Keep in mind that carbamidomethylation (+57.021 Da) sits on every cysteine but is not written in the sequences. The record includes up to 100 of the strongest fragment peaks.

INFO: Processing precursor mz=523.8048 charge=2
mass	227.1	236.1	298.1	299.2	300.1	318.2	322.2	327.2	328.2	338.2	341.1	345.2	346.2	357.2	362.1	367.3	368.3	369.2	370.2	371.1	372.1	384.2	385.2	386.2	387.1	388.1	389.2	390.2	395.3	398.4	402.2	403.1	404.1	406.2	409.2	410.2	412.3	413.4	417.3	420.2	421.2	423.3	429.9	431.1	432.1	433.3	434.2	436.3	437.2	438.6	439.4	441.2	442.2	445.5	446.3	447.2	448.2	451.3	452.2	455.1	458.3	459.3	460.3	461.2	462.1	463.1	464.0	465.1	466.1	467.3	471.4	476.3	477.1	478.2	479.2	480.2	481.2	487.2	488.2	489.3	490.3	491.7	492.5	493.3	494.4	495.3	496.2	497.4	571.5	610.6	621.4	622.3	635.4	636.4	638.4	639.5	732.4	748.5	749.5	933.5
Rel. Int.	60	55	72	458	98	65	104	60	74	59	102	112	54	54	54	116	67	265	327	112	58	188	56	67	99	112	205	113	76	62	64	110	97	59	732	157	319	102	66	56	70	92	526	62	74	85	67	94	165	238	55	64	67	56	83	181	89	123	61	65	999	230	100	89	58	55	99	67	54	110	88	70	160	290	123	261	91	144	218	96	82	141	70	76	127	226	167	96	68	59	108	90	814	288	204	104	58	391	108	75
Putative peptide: IGQILLSM[+15.9949]R
Match confidence: 0.99
PTMs: oxidation on M8; Precursor error: -0.3 ppm; Share of listed intensity explained: 40%; Bonds covered: 5 of 8; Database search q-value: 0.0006; Residues the ladder does not order: G2-Q3, M8-R9
Peak assignments:
ion	m/z
b3	299.2
y5^2	318.2
y2	322.2
b4-17	395.3
y3	409.2
y3 isotope	410.2
b4	412.3
b4 isotope	413.4
y7-18^2	429.9
y8-18^2	458.3
y8^2	467.3
b6-17	621.4
y5	635.4
y5 isotope	636.4
b6	638.4
b6 isotope	639.5
y6	748.5
y6 isotope	749.5
y8	933.5

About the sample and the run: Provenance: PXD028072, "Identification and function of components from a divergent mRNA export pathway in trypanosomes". The biological material was derived from Trypanosoma cruzi Dm28c. Experimental condition: strain: Dm28c; genotype: wild type. Enzyme: trypsin. MS used: LTQ Orbitrap XL ETD. Fragment masses are of low resolution, good to about 0.5 m/z.